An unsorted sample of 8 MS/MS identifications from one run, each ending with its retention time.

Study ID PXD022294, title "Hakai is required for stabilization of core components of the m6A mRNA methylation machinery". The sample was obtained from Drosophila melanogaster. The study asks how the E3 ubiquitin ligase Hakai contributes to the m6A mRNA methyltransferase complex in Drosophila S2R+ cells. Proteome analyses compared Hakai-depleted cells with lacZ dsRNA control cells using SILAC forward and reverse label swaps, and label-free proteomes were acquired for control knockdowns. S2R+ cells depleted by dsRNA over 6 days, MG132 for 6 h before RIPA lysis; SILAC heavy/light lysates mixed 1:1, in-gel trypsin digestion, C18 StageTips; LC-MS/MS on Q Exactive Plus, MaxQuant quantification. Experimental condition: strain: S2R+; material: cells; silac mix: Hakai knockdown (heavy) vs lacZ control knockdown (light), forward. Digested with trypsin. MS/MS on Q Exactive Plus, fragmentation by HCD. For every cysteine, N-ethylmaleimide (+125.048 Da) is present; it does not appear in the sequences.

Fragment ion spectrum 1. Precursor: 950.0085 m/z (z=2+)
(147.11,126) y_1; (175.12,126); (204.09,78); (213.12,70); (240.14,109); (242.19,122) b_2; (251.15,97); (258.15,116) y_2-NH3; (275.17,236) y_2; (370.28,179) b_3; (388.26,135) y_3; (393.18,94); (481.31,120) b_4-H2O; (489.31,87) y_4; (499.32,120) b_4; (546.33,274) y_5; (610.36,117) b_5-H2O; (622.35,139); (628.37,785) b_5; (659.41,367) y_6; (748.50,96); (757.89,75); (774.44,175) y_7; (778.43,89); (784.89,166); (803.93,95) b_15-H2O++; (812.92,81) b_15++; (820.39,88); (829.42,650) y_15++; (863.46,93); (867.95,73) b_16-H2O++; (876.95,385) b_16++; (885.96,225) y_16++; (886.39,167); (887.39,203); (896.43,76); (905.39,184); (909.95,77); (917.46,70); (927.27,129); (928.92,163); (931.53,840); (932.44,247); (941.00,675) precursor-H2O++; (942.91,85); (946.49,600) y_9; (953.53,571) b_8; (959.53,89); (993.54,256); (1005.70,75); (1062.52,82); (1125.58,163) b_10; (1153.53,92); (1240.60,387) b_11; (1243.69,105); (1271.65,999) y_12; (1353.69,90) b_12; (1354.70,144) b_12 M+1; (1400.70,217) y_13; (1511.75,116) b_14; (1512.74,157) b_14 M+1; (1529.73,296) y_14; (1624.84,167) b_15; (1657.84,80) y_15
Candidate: KIKEEPLDGDDIGTLQK
Probability correct: 0.99
Runners-up: none
RT (min): 61.0

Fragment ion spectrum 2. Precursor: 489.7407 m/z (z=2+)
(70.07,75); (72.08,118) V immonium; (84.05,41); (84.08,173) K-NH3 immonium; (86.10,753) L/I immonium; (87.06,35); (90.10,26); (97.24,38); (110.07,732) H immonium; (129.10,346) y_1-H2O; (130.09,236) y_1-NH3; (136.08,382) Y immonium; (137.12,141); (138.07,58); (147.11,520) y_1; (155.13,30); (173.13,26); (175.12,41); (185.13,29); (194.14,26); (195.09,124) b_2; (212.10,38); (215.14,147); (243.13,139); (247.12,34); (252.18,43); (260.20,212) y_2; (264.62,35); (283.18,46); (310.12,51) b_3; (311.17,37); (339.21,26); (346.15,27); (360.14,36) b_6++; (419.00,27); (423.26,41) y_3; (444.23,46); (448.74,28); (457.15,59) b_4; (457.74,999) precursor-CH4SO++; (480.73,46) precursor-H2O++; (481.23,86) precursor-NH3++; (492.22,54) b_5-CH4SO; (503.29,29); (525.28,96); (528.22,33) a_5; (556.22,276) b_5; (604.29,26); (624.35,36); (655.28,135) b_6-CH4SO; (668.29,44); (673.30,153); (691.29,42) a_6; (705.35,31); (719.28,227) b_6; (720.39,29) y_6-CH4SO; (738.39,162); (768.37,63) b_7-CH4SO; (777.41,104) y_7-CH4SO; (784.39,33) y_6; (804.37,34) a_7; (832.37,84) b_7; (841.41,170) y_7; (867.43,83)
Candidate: HGDM[+15.9949]VYLK
Probability correct: 0.99
Runners-up: none
RT (min): 22.4

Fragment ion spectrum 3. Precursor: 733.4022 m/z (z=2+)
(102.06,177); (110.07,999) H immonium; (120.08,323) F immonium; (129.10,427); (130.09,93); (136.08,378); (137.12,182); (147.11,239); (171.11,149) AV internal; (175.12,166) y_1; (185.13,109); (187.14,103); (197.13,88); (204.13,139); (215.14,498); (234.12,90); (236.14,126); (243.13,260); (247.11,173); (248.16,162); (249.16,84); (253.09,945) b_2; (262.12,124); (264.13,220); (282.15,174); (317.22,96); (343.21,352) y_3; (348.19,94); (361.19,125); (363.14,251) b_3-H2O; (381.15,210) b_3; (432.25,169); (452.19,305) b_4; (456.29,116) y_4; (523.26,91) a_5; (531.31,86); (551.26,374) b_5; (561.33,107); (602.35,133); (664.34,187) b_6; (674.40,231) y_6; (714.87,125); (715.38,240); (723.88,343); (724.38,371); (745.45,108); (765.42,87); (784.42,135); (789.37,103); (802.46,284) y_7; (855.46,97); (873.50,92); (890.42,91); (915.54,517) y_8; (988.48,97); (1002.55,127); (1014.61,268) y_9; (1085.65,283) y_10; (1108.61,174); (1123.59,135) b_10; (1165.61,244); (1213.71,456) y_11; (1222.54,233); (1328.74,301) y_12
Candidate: HDQAVIQAFLPAR
Probability correct: 0.99
Runners-up: none
RT (min): 94.2

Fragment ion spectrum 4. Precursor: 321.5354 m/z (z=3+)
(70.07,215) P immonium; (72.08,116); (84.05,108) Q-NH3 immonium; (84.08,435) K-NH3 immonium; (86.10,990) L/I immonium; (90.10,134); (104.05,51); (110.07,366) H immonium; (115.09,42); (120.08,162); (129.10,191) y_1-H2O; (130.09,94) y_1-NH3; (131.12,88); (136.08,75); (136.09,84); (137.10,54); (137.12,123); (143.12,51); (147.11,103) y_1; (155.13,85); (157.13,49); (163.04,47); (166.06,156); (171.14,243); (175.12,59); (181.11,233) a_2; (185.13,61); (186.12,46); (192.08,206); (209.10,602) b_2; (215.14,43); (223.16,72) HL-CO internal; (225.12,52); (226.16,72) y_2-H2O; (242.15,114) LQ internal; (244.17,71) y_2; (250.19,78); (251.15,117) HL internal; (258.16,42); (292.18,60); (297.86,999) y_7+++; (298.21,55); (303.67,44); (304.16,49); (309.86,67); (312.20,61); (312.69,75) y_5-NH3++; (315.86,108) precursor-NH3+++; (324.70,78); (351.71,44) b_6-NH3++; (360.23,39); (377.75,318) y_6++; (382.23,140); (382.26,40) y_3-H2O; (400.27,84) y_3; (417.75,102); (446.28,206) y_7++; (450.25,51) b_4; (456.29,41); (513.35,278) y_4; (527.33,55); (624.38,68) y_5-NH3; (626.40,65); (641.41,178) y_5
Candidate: AHLQIRPK
Probability correct: 0.99
Runners-up: none
RT (min): 15.6

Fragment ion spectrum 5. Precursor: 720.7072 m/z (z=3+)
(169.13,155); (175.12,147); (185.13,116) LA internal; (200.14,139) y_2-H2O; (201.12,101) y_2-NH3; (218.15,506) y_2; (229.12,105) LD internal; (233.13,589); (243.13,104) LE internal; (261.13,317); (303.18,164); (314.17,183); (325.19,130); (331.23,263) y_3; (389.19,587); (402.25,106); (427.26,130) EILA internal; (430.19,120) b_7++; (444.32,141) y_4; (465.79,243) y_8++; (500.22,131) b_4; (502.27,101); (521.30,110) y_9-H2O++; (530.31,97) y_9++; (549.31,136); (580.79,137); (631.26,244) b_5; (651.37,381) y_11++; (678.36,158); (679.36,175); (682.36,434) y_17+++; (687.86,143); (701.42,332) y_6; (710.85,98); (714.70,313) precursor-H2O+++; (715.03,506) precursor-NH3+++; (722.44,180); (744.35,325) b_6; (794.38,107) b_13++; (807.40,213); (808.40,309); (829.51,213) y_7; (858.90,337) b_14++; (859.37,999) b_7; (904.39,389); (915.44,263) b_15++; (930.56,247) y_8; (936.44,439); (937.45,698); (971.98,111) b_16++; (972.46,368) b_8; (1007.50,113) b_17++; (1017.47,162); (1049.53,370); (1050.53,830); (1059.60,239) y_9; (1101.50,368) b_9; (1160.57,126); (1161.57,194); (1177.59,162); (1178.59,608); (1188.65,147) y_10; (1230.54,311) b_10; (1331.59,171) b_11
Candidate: DRNNMLDLEETKQEILAK
Probability correct: 0.99
Runners-up: none
Likely co-fragmented peptide: M[+15.9949]LQIEEEFVQR, charge 2, m/z 719.36; its peaks: y_1 175.12, b_2 261.13, y_2 303.18, b_3 389.19, y_3 402.25, b_4 502.27, y_4 549.31, y_5 678.36, y_6 807.40, y_7 936.44, y_8 1049.53, y_9 1177.59
RT (min): 94.2

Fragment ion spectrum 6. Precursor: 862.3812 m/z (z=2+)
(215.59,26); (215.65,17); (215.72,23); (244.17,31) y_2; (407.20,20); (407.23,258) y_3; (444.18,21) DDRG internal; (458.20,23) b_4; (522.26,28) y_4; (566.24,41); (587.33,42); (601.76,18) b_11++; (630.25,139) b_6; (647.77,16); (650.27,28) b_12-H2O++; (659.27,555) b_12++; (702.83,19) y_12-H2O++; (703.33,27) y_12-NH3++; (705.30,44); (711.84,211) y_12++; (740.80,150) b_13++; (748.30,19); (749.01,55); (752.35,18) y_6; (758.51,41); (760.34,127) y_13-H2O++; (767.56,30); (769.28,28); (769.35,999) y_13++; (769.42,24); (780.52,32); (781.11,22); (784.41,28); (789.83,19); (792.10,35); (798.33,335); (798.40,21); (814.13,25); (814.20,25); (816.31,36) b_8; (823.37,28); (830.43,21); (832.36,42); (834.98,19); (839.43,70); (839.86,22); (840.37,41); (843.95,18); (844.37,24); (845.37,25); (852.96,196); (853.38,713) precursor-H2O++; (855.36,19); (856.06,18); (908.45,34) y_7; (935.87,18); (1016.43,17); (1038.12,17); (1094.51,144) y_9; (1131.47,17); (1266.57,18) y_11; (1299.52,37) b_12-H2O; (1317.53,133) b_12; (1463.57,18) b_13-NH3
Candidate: ADDRGDGERTEDYPK
Probability correct: 0.99
Runners-up: none
RT (min): 18.1

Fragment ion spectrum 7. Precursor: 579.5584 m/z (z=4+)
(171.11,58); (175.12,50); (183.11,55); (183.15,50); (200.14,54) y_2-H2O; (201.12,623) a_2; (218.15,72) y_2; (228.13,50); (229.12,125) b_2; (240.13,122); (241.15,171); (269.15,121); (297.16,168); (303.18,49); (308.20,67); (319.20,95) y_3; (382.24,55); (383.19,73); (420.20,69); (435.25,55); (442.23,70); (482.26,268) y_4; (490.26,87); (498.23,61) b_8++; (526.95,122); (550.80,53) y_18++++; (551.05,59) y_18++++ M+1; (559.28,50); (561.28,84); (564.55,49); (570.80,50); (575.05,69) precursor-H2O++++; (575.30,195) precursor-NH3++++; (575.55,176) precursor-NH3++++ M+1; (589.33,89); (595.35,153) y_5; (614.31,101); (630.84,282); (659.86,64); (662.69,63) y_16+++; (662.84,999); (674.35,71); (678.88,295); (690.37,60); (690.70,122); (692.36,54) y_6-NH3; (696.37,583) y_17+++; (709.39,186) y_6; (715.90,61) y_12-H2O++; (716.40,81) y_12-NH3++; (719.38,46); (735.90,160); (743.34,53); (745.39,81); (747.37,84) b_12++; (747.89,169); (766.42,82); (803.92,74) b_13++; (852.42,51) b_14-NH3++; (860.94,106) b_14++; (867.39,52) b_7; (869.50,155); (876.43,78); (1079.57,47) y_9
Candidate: DLTDREHQLKEQLNIYTAK
Probability correct: 0.99
Runners-up: none
RT (min): 87.7

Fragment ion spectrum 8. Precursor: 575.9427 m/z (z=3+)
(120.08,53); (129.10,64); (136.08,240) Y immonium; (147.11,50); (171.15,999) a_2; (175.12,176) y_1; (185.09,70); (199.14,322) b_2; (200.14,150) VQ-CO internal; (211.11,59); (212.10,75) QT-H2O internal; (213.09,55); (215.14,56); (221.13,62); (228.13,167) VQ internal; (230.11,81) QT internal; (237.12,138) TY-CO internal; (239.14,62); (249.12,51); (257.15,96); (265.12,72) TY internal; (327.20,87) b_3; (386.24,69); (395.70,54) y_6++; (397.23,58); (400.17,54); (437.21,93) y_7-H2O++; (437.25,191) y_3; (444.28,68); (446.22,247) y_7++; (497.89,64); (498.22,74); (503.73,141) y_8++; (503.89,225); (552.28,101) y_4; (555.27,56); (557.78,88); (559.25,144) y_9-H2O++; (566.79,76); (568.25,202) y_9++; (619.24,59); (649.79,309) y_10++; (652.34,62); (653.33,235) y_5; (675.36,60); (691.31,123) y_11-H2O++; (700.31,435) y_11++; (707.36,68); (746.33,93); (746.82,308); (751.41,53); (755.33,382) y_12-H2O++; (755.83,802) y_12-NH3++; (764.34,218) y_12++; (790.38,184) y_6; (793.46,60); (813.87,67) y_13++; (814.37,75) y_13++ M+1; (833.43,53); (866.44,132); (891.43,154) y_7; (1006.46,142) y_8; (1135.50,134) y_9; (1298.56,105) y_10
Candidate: VVQTYEDTHTDYVR
Probability correct: 0.99
Runners-up: none
RT (min): 47.2